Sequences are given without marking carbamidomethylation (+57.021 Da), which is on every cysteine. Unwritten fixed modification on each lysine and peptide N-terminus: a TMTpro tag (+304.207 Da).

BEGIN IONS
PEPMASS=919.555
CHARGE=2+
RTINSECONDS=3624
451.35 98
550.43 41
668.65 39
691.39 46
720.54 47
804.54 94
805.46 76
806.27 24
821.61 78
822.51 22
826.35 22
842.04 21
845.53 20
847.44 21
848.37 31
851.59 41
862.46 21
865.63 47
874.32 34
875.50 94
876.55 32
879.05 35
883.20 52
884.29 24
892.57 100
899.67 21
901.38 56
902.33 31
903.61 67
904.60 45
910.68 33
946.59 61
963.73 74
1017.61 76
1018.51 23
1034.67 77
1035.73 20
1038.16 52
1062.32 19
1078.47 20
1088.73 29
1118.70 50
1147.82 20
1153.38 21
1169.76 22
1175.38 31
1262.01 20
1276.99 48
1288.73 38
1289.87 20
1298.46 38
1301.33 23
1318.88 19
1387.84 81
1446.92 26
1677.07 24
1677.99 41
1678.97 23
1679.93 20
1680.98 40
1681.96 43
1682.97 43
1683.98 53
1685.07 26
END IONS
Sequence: SGAGNIAAATGLVK
Confidence: confident
Chemical formula: C68[13C]14H142N18[15N]4O24
Monoisotopic mass: 1837.0918 Da
Protein: Beta-synuclein (SNCB, Q16143)
Position in protein: 72-85
Termini: one end was not made by the enzyme
Peak annotations: 892.57 y(6) | 451.35 y(1) | 875.50 b(7) | 804.54 b(6) | 1387.84 b(13) | 821.61 y(5) | 1034.67 y(8) | 1017.61 b(9) | 963.73 y(7) | 946.59 b(8) | 1118.70 b(10) | 720.54 y(4) | 691.39 b(5) | 550.43 y(2) | 1288.73 b(12) | 910.68 precursor-H2O 2+ | 876.55 b(7) iso1 | 1446.92 y(13) | 1018.51 b(9) iso1 | 822.51 y(5) iso1 | 1147.82 y(9) | 1035.73 y(8) iso1 | 1262.01 y(10) | 1289.87 b(12) iso1 | 1318.88 y(11)

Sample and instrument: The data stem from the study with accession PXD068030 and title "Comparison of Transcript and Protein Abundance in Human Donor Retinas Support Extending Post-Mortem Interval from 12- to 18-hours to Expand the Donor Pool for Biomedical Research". The sample analysed here came from Homo sapiens. The enzyme used for digestion was trypsin. Instrument: Orbitrap Eclipse; fragmentation: CID. Expect fragment mass errors of up to 0.5 m/z.